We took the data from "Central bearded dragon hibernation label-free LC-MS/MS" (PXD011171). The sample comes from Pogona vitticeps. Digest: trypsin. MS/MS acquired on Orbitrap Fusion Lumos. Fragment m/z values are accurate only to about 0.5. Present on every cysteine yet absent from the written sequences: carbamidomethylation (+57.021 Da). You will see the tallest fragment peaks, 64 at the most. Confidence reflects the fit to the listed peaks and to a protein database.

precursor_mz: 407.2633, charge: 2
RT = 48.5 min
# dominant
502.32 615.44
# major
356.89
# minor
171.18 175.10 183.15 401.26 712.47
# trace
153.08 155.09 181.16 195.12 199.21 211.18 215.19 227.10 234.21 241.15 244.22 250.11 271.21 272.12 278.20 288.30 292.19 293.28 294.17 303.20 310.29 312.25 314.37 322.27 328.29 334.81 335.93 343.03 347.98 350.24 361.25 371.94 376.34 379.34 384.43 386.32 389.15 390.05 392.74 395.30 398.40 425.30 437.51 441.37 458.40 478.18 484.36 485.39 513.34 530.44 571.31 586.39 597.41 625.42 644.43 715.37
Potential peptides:
1) TPITLIR [0.99]
Modified residues: none; Chemical formula: C37H68N10O10; Calculated mass: 812.5120 Da; Intensity explained: 64%; Cleavages seen: 6 of 6; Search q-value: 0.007; Protein match: Gelsolin (GSN, A0ABM5F7C1); Location: 713-719; Observed mass: 812.512 Da
Matched peaks: {"171.18": "a_2", "175.10": "y_1", "181.16": "b_2-H2O", "199.21": "b_2", "271.21": "y_2-NH3", "288.30": "y_2", "294.17": "b_3-H2O", "312.25": "b_3", "347.98": "y_6-H2O^2", "356.89": "y_6^2", "395.30": "b_4-H2O", "401.26": "y_3", "484.36": "y_4-H2O", "502.32": "y_4", "597.41": "y_5-H2O", "615.44": "y_5", "712.47": "y_6"}